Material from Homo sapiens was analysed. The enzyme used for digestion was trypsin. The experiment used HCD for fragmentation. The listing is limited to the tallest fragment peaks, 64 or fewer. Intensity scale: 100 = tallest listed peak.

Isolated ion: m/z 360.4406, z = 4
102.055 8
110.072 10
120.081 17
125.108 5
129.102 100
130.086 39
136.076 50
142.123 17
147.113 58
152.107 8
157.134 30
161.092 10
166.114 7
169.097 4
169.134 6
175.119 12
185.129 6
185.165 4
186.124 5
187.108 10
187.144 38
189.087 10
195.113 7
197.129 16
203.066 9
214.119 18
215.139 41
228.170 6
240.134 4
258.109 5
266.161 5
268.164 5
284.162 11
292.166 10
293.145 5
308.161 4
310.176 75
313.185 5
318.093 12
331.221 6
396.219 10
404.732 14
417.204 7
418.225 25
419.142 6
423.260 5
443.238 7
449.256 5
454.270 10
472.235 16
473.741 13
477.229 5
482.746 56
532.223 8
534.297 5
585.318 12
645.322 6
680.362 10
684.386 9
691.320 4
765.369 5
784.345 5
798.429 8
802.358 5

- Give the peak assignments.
  y1 +K: 147.113
y2 +Y: 310.176
y3 +I: 423.260
y5 +EQ: 680.362
y6++ +K: 404.732
y7++ +V: 454.270
b2 +LT: 215.139
b5 +SDD: 532.223
y1-H2O: 129.102
y1-NH3: 130.086
y2-H2O: 292.166
y4-NH3: 534.297
y6-NH3++: 396.219
b2-H2O: 197.129
b3-H2O: 284.162
a2: 187.144
internal-TS-CO: 161.092
internal-TS: 189.087
internal-SD: 203.066
internal-VK: 228.170
internal-EQ: 258.109
internal-SDD: 318.093
internal-TSDD: 419.142
immonium E: 102.055
immonium Y: 136.076

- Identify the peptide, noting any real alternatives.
  LTSDDVKEQIYK 99%

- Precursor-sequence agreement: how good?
  By calculation the m/z is 360.4411, which means an error of -1.3 ppm.